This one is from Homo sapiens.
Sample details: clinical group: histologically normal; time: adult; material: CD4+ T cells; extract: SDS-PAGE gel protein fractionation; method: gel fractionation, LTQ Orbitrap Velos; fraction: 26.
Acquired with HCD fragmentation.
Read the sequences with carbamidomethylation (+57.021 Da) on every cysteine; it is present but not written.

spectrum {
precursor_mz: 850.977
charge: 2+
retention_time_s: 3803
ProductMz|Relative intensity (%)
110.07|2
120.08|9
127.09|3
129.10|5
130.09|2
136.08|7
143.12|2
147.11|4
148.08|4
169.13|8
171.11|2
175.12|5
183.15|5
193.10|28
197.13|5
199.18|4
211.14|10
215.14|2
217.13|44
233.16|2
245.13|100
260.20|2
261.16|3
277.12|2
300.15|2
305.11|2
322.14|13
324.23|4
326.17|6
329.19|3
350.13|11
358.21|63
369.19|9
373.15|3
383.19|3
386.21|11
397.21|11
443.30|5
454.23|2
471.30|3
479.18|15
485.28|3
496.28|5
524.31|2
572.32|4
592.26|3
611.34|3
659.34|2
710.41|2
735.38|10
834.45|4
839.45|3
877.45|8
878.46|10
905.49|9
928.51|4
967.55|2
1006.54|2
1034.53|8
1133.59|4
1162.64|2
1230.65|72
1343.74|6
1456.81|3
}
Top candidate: PFLLPVEAVYSVPGRG
Chance of being right: 98%
Matched intensity: 74%
Bonds covered: 11 of 15
Protein: Elongation factor Tu, mitochondrial (TUFM, P49411)
Residues: 260-275
Protein's organism: Homo sapiens
Annotation: 120.08 imm F | 136.08 imm Y | 143.12 internal AV-CO | 169.13 internal PV-CO | 171.11 internal AV | 183.15 internal LP-CO | 197.13 internal PV | 211.14 internal LP | 217.13 a2 | 233.16 internal FL-CO | 245.13 b2 | 261.16 internal FL | 300.15 internal VEA | 324.23 internal LLP | 326.17 internal PVE | 358.21 b3 | 369.19 y4-NH3 | 386.21 y4 | 397.21 internal PVEA | 443.30 a4 | 471.30 b4 | 485.28 y5 | 496.28 internal PVEAV | 572.32 y6 | 659.34 internal PVEAVY | 735.38 y7 | 834.45 y8 | 905.49 y9 | 1034.53 y10 | 1133.59 y11 | 1230.65 y12 | 1343.74 y13 | 1456.81 y14